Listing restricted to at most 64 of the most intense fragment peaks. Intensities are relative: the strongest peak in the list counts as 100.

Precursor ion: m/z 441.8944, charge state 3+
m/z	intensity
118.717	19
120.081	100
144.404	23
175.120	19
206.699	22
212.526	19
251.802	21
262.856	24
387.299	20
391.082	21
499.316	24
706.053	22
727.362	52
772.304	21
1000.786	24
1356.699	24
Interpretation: QYIHQGREHR - 0.60
Labelled peaks:
y1+: 175.120
b6+: 727.362

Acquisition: The sample derives from Sparus aurata. Enzymatic digestion was performed using trypsin. The mass spectrometer used for acquisition was Q Exactive.